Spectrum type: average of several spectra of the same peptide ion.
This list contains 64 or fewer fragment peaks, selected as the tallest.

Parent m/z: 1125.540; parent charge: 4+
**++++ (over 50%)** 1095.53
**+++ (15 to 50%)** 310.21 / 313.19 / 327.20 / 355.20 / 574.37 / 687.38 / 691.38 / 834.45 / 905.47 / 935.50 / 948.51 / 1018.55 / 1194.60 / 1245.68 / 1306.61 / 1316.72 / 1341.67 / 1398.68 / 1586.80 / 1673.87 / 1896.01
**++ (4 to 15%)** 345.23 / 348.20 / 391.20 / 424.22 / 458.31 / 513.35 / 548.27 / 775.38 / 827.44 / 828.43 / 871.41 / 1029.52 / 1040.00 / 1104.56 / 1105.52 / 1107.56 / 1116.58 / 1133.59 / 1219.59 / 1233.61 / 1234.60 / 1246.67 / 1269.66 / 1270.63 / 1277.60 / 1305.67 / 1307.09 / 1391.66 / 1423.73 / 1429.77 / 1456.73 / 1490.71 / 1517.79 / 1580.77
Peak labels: 345.23 (y3) | 458.31 (y4) | 687.38 (y6) | 834.45 (y7) | 935.50 (y8) | 1095.53 (y9) | 548.27 (y9²⁺) | 1194.60 (y10) | 1341.67 (y11) | 1398.68 (y12) | 310.21 (b3-H2O) | 424.22 (internal PPGAT)
Peptide call: LTLPPGATVDHMLMESDDQKLLMASDAGYGFVC[Carbamidomethyl]TFNDLVAR (90%)
Modified residues: carbamidomethylation on C33; Elemental formula: C196H308N50O63S4; Calculated monoisotopic mass: 4498.1317 Da; Cleavages seen: 9 of 40; From protein: DNA topoisomerase 4 subunit A (parC, P0AFI2); Location: 574-614

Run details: The analysed material came from Escherichia coli. Ion dissociation was performed by HCD.